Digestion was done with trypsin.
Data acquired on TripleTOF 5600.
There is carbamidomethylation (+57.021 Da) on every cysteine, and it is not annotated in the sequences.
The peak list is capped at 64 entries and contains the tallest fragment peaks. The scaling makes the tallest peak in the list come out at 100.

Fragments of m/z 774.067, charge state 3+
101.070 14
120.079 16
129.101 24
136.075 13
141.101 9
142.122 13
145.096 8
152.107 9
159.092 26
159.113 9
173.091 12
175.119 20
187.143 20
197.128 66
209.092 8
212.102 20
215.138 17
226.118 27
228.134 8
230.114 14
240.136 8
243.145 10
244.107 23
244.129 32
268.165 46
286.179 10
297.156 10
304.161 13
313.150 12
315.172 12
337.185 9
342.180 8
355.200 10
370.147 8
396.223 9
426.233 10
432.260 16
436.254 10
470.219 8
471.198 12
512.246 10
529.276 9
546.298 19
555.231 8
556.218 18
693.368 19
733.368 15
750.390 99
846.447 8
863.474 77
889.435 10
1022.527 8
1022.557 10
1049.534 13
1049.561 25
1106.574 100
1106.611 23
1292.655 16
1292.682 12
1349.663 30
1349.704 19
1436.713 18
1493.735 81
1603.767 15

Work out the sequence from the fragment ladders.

The neutral mass is 2319.179 Da for the 3+ precursor at m/z 774.067.

y ions: C-terminus first, starting mass water plus a proton (19.018):
y1 175.119: +156.101 = R
y2 304.161: +129.042 = E
y3 432.260: +128.099 = K
y4 546.298: +114.038 = N
y5 693.368: +147.070 = F
y6 750.390: +57.022 = G
y7 863.474: +113.084 = L/I
y8 1049.561: +186.087 = W
y9 1106.574: +57.013 = G
y10 1292.655: +186.081 = W
y11 1349.663: +57.008 = G
y12 1436.713: +87.050 = S
y13 1493.735: +57.022 = G
How far from the last y ion to MH+? 826.45 = an open gap

Reading from the N-terminal end, the b series starts at a proton (1.007):
b2 215.138: +214.131 = a gap, perhaps L/I + T
b3 286.179: +71.041 = A

The complement of y 1493.735 lies 541.28 from b 286.179: an open gap

Partial sequence: {214.131}A{541.28}GSGWGWLGFNKER. I and L are not distinguished.

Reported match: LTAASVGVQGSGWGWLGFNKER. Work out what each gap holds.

Gap 214.131 -> LT (214.132)
Gap 541.28 -> ASVGVQ (541.286)
The whole peptide comes to 2319.176 Da, against 2319.179 measured.

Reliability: 0.99
Peak identities: y1 (175.119); y2 (304.161); y3 (432.260); y4 (546.298); y5 (693.368); y6 (750.390); y7 (863.474); y8 (1049.561); y9 (1106.574); y10 (1292.655); y11 (1349.663); y12 (1436.713); y13 (1493.735); y16^2+ (889.435); b2 (215.138); b3 (286.179); y4-NH3 (529.276); y6-NH3 (733.368); y7-NH3 (846.447); y14-H2O (1603.767); b2-H2O (197.128); b3-H2O (268.165); b5-H2O (426.233); a2 (187.143); int TA-CO (145.096); int TA (173.091); int AAS-H2O (212.102); int TAA-H2O (226.118); int VQ (228.134); int AAS (230.114); int NK (243.145); int GW (244.107); int TAA (244.129); int GVQG (342.180); imm. Q (101.070); imm. F (120.079); imm. W (159.092)